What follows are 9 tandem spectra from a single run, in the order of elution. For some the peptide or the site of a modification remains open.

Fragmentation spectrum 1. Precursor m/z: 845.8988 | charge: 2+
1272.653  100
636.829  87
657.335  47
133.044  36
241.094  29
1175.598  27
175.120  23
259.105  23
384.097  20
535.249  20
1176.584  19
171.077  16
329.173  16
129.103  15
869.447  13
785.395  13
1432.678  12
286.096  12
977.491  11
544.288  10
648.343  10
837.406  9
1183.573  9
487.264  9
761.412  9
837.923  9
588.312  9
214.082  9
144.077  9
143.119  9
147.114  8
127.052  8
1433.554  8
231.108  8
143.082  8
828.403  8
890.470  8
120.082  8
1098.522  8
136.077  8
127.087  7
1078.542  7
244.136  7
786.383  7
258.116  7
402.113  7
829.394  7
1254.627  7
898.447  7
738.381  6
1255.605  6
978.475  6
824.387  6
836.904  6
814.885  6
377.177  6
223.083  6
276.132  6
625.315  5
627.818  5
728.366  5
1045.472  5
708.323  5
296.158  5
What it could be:
1. [+57.0215]-NSC[+57.0215]PPTSELLGTSDR [65%]
2. none of these [35%]
Peak identities: 133.044 imm C(cam), 144.077 a1, 175.120 y1, 231.108 a2, 241.094 b2-H2O, 259.105 b2, 377.177 y3, 402.113 b3-NH3, 535.249 y5, 627.818 y12-H2O++, 636.829 y12++, 648.343 y6, 708.323 y13-NH3++, 761.412 y7, 890.470 y8, 977.491 y9, 1078.542 y10, 1175.598 y11, 1254.627 y12-H2O, 1272.653 y12, 1432.678 y13

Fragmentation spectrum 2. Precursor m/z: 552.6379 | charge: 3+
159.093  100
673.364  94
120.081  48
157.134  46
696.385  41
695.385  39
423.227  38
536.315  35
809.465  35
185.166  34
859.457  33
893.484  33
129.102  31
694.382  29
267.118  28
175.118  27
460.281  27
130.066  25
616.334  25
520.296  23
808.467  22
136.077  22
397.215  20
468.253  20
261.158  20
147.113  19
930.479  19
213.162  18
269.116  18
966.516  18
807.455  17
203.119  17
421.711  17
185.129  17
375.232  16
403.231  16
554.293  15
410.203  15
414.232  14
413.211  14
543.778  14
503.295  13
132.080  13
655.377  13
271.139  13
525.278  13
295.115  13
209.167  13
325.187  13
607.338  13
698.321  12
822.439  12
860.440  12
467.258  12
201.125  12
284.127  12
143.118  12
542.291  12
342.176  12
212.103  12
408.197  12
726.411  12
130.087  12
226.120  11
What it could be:
1. ALQASALAAWGGK[+27.9949]AANK [90%]
Chemical formula: C73H118N22O22 | Source protein: Fructose-bisphosphate aldolase B (ALDOB, P05062) | Residues whose order the peaks leave open: A1-L2, Q3-A6, G12-K13
Peak identities: 129.102 y1-H2O, 130.087 y1-NH3, 147.113 y1, 157.134 a2, 159.093 imm W, 185.129 b2, 261.158 y2, 271.139 internal-GGK[+27.9949], 342.176 internal-GGK[+27.9949]A, 403.231 y4, 421.711 y8-NH3++, 542.291 b6, 616.334 y6, 655.377 b7, 673.364 y7, 726.411 b8, 859.457 y8, 930.479 y9, 966.516 b10-NH3

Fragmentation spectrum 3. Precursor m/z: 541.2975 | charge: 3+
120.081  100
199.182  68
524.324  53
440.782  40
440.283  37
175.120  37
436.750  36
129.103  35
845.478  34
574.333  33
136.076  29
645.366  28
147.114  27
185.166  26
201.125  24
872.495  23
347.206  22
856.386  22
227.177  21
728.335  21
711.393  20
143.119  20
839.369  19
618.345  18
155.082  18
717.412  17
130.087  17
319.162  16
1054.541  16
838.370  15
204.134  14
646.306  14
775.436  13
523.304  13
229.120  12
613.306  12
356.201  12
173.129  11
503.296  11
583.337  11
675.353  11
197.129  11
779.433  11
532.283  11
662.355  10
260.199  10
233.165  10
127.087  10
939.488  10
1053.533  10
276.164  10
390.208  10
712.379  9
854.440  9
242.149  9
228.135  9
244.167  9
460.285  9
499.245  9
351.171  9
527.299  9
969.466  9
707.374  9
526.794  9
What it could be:
1. QAVSMFLGAVEEAK[+14.0157]K [25%]
2. QAVSMFLGAVEE[+14.0157]AKK [10%]
3. QAVSMFLGAVE[+14.0157]EAKK [10%]
4. none of these [55%]
Peak identities (best match): 120.081 imm F, 129.103 y1-H2O, 130.087 y1-NH3, 147.114 y1, 618.345 y5, 646.306 b6-H2O, 662.355 y12++, 717.412 y6, 845.478 y8

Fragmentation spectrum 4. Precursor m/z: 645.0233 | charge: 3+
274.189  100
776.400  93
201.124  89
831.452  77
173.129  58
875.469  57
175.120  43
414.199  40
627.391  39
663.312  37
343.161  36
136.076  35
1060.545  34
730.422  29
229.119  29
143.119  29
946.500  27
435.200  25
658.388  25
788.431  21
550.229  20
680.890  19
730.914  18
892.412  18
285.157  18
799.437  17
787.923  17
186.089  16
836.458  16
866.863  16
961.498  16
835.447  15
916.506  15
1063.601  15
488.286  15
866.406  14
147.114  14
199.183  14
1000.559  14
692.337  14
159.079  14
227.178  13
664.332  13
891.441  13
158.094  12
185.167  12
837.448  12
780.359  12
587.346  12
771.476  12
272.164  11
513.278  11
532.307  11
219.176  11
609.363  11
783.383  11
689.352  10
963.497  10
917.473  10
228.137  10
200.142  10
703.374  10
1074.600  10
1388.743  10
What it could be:
1. TGISDVFAK[+14.0157]NDLAVVDVR [85%]
2. none of these [15%]
Chemical formula: C85H141N23O28 | Source protein: Nucleolin (NCL, P19338) | Residues whose order the peaks leave open: F7-K9, N10-D11, V15-D16
Peak identities: 158.094 y1-NH3, 159.079 b2, 175.120 y1, 272.164 b3, 274.189 y2, 343.161 internal-NDL, 414.199 internal-NDLA, 488.286 y4, 587.346 y5, 658.388 y6, 680.890 y12++, 730.422 y13++, 771.476 y7, 787.923 y14++, 788.431 y14++ isotope, 831.452 y15++, 916.506 y17++, 1000.559 y9

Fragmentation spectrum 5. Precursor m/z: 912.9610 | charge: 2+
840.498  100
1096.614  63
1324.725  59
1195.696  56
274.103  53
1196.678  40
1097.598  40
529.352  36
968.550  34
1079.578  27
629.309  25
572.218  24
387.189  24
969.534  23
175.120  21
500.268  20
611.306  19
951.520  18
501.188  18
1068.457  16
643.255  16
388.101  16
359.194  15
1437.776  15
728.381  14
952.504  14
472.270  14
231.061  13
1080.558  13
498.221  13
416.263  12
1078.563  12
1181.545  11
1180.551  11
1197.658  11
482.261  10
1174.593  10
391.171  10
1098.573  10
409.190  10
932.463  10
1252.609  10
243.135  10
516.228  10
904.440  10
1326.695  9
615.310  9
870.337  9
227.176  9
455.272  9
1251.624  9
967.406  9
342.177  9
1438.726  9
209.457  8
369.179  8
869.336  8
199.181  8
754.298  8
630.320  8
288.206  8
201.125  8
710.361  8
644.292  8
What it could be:
1. [+27.9949]-HATALEELSEQLEQAK [25%]
2. DVYQQEKARM[+15.9949]GSAGLR [10%]
3. none of these [65%]
Peak identities (best match): 201.125 y2-NH3, 391.171 b4-H2O, 409.190 b4, 904.440 precursor-NH3++, 932.463 y8, 1174.593 y10

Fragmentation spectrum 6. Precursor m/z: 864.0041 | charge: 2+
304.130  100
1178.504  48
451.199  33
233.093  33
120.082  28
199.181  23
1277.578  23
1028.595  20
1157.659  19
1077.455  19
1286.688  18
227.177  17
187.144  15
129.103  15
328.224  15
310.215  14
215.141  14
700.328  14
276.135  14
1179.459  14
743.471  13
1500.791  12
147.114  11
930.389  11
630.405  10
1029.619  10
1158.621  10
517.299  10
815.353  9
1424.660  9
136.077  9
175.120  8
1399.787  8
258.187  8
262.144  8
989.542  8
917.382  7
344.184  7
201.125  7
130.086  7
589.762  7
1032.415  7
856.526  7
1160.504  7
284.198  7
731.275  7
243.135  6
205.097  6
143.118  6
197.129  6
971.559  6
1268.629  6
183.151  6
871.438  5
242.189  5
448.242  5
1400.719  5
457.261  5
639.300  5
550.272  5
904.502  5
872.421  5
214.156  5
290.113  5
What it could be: unassigned

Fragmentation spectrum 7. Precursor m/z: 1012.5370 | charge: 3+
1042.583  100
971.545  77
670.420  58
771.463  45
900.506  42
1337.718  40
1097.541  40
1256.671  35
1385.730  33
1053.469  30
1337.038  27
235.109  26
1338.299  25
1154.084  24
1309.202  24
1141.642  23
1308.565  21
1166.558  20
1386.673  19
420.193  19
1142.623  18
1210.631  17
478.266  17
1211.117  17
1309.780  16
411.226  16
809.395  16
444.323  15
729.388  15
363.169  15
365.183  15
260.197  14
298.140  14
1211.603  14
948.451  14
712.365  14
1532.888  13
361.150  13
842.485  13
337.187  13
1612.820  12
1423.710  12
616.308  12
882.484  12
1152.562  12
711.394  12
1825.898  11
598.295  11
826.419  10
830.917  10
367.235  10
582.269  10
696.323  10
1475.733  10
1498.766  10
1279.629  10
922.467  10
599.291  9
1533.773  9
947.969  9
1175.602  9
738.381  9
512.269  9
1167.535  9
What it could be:
1. SFQGPVLIGSSHGGVNIEDVAAESPE[+14.0157]AIIK [25%]
2. SFQGPVLIGSSHGGVNIEDVAAE[+14.0157]SPEAIIK [20%]
3. none of these [55%]
Peak identities (best match): 235.109 b2, 260.197 y2, 363.169 b3, 367.235 internal-GPVL, 420.193 b4, 444.323 y4, 598.295 b6-H2O, 599.291 b6-NH3, 616.308 b6, 711.394 b7-H2O, 712.365 b15++, 729.388 b7, 771.463 y7, 842.485 b8, 882.484 b9-NH3, 900.506 y8, 947.969 b19++, 971.545 y9, 1042.583 y10, 1097.541 y22++, 1141.642 y11, 1154.084 y23++, 1210.631 b12, 1256.671 y12, 1385.730 y13, 1423.710 b15, 1612.820 y15

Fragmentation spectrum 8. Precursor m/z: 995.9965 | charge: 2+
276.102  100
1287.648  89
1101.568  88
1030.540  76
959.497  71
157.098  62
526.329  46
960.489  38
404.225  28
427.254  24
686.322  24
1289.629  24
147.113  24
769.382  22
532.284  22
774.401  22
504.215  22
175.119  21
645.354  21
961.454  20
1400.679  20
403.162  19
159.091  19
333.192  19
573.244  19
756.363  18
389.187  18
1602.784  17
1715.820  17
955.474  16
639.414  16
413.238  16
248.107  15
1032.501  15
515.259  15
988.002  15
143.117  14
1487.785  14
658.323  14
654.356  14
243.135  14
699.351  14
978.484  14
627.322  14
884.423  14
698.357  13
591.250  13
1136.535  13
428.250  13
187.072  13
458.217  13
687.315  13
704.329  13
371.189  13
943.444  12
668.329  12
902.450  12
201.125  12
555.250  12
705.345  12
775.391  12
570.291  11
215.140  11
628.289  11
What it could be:
1. [+43.0058]-TMLDSLWAAGQELQAWK [80%]
2. none of these [20%]
Peak identities: 147.113 y1, 159.091 imm W, 201.125 internal-SL, 215.140 internal-EL-CO, 243.135 internal-EL, 248.107 a2, 276.102 b2, 333.192 y2, 389.187 b3, 404.225 y3, 504.215 b4, 515.259 y4-NH3, 532.284 y4, 573.244 b5-H2O, 591.250 b5, 686.322 b6-H2O, 704.329 b6, 774.401 y6, 943.444 b8-H2O, 959.497 y8, 961.454 b8, 1030.540 y9, 1032.501 b9, 1101.568 y10, 1287.648 y11, 1487.785 y13, 1602.784 y14

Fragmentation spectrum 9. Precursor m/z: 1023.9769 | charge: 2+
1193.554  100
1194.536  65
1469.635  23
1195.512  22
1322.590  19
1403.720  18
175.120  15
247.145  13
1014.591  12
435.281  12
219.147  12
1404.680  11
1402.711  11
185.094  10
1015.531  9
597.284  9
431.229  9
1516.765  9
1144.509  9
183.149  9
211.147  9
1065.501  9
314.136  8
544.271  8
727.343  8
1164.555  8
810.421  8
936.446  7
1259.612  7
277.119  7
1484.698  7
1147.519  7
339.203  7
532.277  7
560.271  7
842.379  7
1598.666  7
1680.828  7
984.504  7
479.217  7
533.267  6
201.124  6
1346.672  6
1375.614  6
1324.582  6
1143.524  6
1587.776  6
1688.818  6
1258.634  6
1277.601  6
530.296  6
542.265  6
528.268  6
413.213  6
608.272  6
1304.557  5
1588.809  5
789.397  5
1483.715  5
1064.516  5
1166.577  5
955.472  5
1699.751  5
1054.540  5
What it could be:
1. FVTTEFEPC[+57.0215]FD[-18.0106]AADFIR [50%]
2. FVTTEFEPC[+57.0215]FDAAD[-18.0106]FIR [40%]
3. none of these [10%]
Source protein: Glycine amidinotransferase, mitochondrial (GATM, P50440)
Peak identities (best match): 175.120 y1, 219.147 a2, 247.145 b2, 431.229 b4-H2O, 479.217 internal-TTEF, 532.277 y4-H2O, 533.267 y4-NH3, 560.271 b5-H2O, 597.284 y10++, 789.397 y7, 936.446 y8, 1193.554 y10, 1304.557 y11-H2O, 1322.590 y11, 1469.635 y12, 1598.666 y13, 1699.751 y14

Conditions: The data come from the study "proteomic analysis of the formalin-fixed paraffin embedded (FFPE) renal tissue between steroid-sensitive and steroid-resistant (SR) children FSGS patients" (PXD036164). Biological source: Homo sapiens. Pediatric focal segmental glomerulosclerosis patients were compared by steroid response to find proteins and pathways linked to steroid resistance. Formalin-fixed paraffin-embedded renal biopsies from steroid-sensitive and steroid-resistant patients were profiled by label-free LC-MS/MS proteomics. Sample details: material: kidney biopsy, formalin-fixed paraffin-embedded; clinical group: focal segmental glomerulosclerosis (children). enzyme=trypsin. Fragmentation by HCD; spectra measured on Q Exactive HF.